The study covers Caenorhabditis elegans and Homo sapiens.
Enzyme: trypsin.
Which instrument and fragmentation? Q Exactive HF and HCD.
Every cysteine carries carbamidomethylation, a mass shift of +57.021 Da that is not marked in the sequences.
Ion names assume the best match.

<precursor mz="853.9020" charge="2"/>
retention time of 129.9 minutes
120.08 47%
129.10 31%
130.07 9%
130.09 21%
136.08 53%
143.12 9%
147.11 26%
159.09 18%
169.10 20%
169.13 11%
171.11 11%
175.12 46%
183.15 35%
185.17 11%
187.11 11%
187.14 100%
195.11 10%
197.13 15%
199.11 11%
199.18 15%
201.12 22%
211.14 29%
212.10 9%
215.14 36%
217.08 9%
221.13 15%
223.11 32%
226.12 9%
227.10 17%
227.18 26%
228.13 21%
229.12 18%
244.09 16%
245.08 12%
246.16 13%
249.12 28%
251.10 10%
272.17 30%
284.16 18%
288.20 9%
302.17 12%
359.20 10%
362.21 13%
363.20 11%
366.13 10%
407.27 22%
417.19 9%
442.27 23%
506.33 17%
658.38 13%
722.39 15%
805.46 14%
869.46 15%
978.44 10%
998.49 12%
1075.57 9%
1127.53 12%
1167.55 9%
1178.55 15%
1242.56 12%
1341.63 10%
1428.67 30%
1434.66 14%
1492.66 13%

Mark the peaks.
{"175.12": "y_1 +R", "288.20": "y_2 +L", "722.39": "y_6", "869.46": "y_7 +F", "998.49": "y_8 +E", "1127.53": "y_9 +E", "1242.56": "y_10 +D", "1492.66": "y_12 +SY", "215.14": "b_2 +TI", "302.17": "b_3 +S", "658.38": "y_6-CH4SO", "805.46": "y_7-CH4SO", "1341.63": "y_11-CH4SO", "1428.67": "y_12-CH4SO", "197.13": "b_2-H2O", "284.16": "b_3-H2O", "187.14": "a_2", "120.08": "Imm-F", "136.08": "Imm-Y"}

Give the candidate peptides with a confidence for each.
TISYDEEFSSLM[+15.9949]LR, probability 99%

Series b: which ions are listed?
b2 and b3.